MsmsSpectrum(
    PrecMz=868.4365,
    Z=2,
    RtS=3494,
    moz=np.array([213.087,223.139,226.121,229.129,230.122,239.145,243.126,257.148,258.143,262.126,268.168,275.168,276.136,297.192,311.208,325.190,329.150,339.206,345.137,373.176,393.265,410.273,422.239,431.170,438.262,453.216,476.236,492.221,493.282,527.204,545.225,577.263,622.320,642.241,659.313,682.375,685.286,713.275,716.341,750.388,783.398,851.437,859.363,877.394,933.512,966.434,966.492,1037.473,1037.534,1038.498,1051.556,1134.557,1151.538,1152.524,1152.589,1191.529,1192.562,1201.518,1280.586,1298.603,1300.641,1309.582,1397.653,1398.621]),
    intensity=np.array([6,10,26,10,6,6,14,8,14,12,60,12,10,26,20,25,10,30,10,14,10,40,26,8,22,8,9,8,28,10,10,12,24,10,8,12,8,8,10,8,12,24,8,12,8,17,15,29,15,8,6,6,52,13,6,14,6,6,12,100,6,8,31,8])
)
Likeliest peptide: LGPAVFNADTQEAFQK
Est. probability: 99%
Not ruled out: none close
Formula: C78H118N20O25
Error: +0.4 ppm
Explained intensity: 54%
Cleavages seen: 13 of 15
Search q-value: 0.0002
Measured neutral mass: 1734.858 Da
Order not fixed by the main ion series: L1-G2, Q15-K16
Annotated peaks: 226.121 internal GPA | 258.143 y2-NH3 | 268.168 b3 | 275.168 y2 | 276.136 internal FQ | 311.208 a4 | 325.190 internal GPAV | 339.206 b4 | 422.239 y3 | 493.282 y4 | 622.320 y5 | 750.388 y6 | 783.398 y14^2 | 851.437 y7 | 966.434 y8 | 1037.473 y9 | 1151.538 y10 | 1280.586 y11-H2O | 1298.603 y11 | 1397.653 y12

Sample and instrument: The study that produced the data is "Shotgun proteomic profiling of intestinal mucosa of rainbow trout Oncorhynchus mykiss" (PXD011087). The material is from Oncorhynchus mykiss. Sample conditions: material: posterior intestinal mucosa; treatment: Yersinia ruckeri biotype 2 (A7959-11) bath exposure; time: 3 days post exposure; extract: FASP tryptic digest. Enzyme: trypsin. Mass spectrometer used: TripleTOF 5600.